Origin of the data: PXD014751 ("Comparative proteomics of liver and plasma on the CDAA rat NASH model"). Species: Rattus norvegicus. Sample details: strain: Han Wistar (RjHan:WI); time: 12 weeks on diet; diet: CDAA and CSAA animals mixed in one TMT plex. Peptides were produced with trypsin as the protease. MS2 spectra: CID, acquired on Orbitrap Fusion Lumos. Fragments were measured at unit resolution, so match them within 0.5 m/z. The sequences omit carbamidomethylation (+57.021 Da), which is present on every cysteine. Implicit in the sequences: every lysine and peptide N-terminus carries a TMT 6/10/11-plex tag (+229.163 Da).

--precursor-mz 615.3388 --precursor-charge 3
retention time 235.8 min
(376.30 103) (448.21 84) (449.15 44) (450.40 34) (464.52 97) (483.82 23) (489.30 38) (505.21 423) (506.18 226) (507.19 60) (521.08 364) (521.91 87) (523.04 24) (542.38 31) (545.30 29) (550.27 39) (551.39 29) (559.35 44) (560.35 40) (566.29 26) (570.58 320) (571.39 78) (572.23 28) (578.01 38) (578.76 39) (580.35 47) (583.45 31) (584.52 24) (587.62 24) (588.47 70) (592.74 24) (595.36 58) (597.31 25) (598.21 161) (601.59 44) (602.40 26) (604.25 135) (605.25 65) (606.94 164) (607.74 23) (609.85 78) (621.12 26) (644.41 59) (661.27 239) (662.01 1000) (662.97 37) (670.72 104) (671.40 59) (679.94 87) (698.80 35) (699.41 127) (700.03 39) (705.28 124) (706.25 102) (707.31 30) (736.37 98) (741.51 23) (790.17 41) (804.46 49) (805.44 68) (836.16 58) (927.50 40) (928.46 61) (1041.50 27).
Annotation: y3 (448.21); y4 (505.21); b6^2+ (521.08); b7^2+ (570.58); y5 (604.25); y5 iso1 (605.25); b9-H2O^2+ (661.27); b9^2+ (670.72); y6 (705.28); b4 (741.51); y7 (804.46); b5 (927.50)
First choice: VPEWWLVTVGCIR (highly likely)
Molecular formula: C84[13C]4H135N20[15N]O20S | Monoisotopic mass: 1843.0018 Da | Explained intensity: 34% | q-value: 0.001 | Precursor neutral mass: 1842.995 Da | Residues whose order the peaks leave open: V1-W4, C11-R13